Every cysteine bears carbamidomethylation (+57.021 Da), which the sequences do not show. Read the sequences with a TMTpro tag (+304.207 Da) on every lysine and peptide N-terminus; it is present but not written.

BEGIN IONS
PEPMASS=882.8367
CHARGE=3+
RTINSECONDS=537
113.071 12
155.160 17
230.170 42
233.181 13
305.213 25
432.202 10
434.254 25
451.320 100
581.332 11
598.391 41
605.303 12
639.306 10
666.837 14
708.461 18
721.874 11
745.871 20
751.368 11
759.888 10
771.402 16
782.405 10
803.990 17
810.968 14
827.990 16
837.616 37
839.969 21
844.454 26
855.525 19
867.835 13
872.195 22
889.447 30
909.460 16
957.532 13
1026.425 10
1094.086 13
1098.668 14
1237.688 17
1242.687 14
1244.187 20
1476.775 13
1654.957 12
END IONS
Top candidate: EFGGGHIKDELFGTVK
Conf.: 90%
Could also be: none found
Matched intensity: 32%
Protein: Twinfilin-2 (TWF2, Q6IBS0)
Protein positions: 111-126
Measured neutral mass: 2645.488 Da
Assignments: 305.213 is whole tag; 434.254 is b1+; 451.320 is y1+; 581.332 is b2+; 708.461 is y4+; 839.969 is b10++; 855.525 is y5+; 889.447 is b6+

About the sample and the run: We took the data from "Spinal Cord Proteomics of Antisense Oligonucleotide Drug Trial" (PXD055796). Material from Homo sapiens was analysed. Conditions of this sample: run type: fraction series; material: spinal cord tissue; extract: high-pH reversed-phase peptide fraction; fraction: 06. Protein cleavage by trypsin. Precursors were fragmented using HCD; instrument: Orbitrap Astral.